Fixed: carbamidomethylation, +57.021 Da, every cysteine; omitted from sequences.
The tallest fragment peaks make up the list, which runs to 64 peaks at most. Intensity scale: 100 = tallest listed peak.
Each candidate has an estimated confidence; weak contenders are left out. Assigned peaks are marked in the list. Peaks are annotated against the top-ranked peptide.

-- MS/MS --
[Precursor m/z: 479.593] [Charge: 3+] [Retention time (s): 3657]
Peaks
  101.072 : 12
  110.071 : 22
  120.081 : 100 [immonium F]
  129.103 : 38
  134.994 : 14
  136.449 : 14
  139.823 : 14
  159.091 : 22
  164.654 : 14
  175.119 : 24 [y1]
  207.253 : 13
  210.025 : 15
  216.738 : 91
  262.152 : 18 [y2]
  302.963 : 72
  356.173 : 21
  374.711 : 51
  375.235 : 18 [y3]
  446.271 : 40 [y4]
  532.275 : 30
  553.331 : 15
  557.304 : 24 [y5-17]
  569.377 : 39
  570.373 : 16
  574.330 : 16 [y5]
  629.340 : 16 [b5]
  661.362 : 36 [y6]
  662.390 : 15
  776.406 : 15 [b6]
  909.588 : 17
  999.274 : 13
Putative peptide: FLRDPFSQALSR 99%
Mods: none
Monoisotopic mass: 1435.7572 Da
Matched intensity: 35%
Source protein: Splicing factor ESS-2 homolog (ESS2, Q96DF8)
Residues: 251-262
Taxon: Homo sapiens
Measured neutral mass: 1435.757 Da

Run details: The sample comes from Homo sapiens. The sample: strain: HEK293; material: cells; extract: FLAG immunoprecipitation. The protein sample was treated with trypsin for digestion. Recorded with HCD fragmentation (instrument: Q Exactive HF).